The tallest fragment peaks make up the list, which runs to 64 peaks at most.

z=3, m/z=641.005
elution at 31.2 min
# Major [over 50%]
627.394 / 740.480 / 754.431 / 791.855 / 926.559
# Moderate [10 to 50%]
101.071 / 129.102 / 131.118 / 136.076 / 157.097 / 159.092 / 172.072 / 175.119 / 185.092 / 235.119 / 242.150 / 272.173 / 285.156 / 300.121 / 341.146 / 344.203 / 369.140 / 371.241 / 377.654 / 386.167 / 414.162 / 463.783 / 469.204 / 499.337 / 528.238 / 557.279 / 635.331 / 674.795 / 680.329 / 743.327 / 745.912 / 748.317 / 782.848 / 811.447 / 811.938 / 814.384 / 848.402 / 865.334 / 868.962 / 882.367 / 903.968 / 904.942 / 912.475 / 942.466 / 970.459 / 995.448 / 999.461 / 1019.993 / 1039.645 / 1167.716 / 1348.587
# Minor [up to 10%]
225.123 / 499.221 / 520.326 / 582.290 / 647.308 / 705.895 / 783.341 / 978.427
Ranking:
* PSDNPNEQIWIQKVPR, very high, 99%
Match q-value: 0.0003 | Measured neutral mass: 1919.993 Da | Peptide ends: one end was not made by the enzyme | Order taken from the database: N6-Q8
Fragment assignments: imm(Q) at 101.07, a2 at 157.10, imm(W) at 159.09, y1 at 175.12, b2 at 185.09, int. QI at 242.15, y2 at 272.17, b3 at 300.12, int. PNE at 341.15, y3 at 371.24, a4 at 386.17, b4 at 414.16, y7^2 at 463.78, int. PNEQ at 469.20, y4 at 499.34, y8^2 at 520.33, int. PNEQI at 582.29, y5 at 627.39, parent-17^3 at 635.33, y11^2 at 705.90, y6 at 740.48, y12-17^2 at 745.91, y12^2 at 754.43, y13^2 at 811.45, b8-17 at 865.33, y14^2 at 868.96, b8 at 882.37, y15-17^2 at 903.97, y15^2 at 912.48, y7 at 926.56, b9-17 at 978.43, b9 at 995.45, y8 at 1039.65

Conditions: The study covers Cellulophaga lytica and Pseudosulfitobacter pseudonitzschiae. Sample conditions: material: cells from agar colonies; medium: RMAR agar (1.2% agar). Protease: trypsin. Which instrument and fragmentation? Orbitrap Exploris 480 and HCD.